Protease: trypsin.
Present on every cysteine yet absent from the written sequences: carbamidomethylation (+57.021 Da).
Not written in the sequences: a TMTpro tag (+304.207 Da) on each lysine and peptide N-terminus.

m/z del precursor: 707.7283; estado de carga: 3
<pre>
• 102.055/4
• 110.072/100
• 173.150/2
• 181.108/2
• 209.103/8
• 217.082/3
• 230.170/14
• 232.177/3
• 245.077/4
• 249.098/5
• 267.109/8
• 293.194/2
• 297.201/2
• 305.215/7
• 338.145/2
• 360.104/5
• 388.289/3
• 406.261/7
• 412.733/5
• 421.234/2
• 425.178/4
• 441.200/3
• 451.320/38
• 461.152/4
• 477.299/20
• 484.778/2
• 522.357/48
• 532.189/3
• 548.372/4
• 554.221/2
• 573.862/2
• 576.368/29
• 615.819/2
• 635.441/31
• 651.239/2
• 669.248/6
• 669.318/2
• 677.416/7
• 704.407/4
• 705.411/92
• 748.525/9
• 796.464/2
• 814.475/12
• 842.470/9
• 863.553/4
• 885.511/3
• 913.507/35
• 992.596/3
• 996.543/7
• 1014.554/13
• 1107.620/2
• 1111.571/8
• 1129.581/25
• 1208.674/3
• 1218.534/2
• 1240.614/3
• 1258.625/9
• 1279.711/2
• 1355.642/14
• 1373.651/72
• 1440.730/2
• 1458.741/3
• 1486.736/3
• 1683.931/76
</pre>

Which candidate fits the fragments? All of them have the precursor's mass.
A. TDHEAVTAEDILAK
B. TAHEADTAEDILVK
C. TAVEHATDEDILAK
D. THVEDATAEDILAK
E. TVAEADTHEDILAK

Final answer: C, TAVEHATDEDILAK. Ion types: b and y; matched: 11 for A, 3 for B, 20 for C, 11 for D and 13 for E.

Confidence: 99%
Peak assignments:
imm E	102.06
imm H	110.07
HA-CO internal	181.11
HA internal	209.10
TD internal	217.08
DE internal	245.08
EH-H2O internal	249.10
EH internal	267.11
tag ion	305.22
EHA internal	338.15
DED internal	360.10
b1	406.26
b5-H2O^2+	412.73
HATD internal	425.18
y1	451.32
TDED internal	461.15
b2	477.30
y2	522.36
a3	548.37
b3	576.37
y3	635.44
a4	677.42
b4	705.41
y4	748.53
a5	814.48
b5	842.47
y5	863.55
a6	885.51
b6	913.51
y6	992.60
b7-H2O	996.54
b7	1014.55
y7	1107.62
b8-H2O	1111.57
b8	1129.58
y8	1208.67
b9-H2O	1240.61
b9	1258.63
y9	1279.71
b10-H2O	1355.64
b10	1373.65
a11	1458.74
b11	1486.74